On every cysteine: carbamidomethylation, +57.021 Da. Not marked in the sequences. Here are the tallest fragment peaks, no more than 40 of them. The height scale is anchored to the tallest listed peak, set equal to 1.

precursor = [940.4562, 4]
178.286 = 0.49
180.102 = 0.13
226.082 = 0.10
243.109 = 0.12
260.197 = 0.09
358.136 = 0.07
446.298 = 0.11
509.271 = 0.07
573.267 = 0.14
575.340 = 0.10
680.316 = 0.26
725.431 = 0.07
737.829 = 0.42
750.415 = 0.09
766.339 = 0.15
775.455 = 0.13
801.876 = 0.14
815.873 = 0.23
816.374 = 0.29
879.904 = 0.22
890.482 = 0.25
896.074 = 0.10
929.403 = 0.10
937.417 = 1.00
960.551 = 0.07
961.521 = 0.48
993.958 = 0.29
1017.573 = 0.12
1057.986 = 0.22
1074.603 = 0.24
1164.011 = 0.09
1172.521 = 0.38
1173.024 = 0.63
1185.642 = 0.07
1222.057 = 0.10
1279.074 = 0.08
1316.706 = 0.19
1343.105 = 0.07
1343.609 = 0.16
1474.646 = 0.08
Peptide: MFNRPNRNDVDDGVQDIQNDVNQLADSLESVLK
Confidence: 99%
Calculated mass: 3757.7966 Da; Error: -0.2 ppm; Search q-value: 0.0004; From protein: Uncharacterized protein YgaM (ygaM, P0ADQ9); Residues: 1-33; Organism: Escherichia coli; Measured neutral mass: 3757.796 Da; Residues the ladder does not order: M1-D9, V10-D11, N19-D20, S27-L28, S30-V31, L32-K33
Annotation: 243.109 = internal QN; 260.197 = y2+; 358.136 = internal QND; 446.298 = y4+; 573.267 = b9++; 575.340 = y5+; 680.316 = b11++; 737.829 = b12++; 766.339 = b13++; 775.455 = y7+; 815.873 = b14++; 816.374 = b14++ isotope; 879.904 = b15++; 890.482 = y8+; 937.417 = b16++; 961.521 = y9+; 993.958 = b17++; 1057.986 = b18++; 1074.603 = y10+; 1164.011 = b20-NH3++; 1172.521 = b20++; 1173.024 = b20++ isotope; 1185.642 = y11-NH3+; 1222.057 = b21++; 1279.074 = b22++; 1316.706 = y12+; 1343.105 = b23++; 1343.609 = b23++ isotope; 1474.646 = b12+

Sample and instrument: Sample: Escherichia coli. Anti-FLAG pulldown with TEV elution; sulfo-SDA crosslinking (50-1000 µM) with UV stimulation at 365 nm; LysC/trypsin digestion; Superdex peptide SEC fractionation; nanoLC on 50 cm EASY-Spray C18; Orbitrap Fusion Lumos DDA with HCD; xiSEARCH. Sample details: run type: fraction series; strain: K12; material: affinity pull-down eluate from cell lysate; genotype: SPA-tagged nusG; treatment: anti-FLAG pull-down, bait NusG; extract: sulfo-SDA crosslinked tryptic peptides, peptide size exclusion fraction; fraction: SEC fraction 06. Proteins were subjected to digestion with trypsin. MS instrument: Orbitrap Fusion Lumos.